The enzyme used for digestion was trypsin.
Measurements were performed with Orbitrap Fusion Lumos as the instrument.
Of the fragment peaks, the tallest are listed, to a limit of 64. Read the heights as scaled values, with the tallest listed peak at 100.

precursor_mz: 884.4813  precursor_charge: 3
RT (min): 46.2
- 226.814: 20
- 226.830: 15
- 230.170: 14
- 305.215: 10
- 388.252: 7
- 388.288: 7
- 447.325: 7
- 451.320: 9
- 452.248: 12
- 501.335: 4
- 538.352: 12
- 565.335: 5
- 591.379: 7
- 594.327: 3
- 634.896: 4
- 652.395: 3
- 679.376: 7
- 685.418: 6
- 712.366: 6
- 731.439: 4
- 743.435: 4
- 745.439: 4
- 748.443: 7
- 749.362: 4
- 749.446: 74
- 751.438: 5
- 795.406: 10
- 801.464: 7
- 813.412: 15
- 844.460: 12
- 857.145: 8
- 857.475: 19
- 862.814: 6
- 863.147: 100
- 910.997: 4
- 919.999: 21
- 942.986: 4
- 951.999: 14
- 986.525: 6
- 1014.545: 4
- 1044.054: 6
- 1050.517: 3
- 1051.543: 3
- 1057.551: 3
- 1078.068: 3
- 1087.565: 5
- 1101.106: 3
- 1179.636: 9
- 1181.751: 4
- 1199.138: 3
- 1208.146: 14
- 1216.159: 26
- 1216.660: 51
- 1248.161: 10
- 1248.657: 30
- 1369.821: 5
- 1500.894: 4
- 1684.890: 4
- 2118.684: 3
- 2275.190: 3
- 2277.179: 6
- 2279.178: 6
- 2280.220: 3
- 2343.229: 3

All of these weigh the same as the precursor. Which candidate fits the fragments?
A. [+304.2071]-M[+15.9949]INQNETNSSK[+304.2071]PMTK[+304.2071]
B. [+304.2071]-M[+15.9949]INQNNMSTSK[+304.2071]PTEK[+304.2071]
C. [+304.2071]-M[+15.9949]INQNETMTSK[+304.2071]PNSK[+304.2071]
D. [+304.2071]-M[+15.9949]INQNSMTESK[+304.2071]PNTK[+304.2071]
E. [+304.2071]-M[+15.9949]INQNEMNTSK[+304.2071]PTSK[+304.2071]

Answer: C
b and y ions with a match: 8 for A, 6 for B, 17 for C, 5 for D and 9 for E.

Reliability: confident
Peak assignments:
  305.215 whole tag
  451.320 y1
  452.248 b1
  501.335 b2-CH4SO
  538.352 y2
  565.335 b2
  591.379 y5++
  634.896 y6++
  652.395 y3
  679.376 b3
  685.418 y7++
  731.439 y4-H2O
  743.435 b4-CH4SO
  749.446 y4
  801.464 y9++
  857.475 y10-NH3++
  863.147 parent-CH4SO+++
  942.986 b11-H2O++
  951.999 b11++
  986.525 b6-CH4SO
  1044.054 y13++
  1050.517 b6
  1057.551 b13++
  1087.565 b7-CH4SO
  1181.751 y5
  1369.821 y7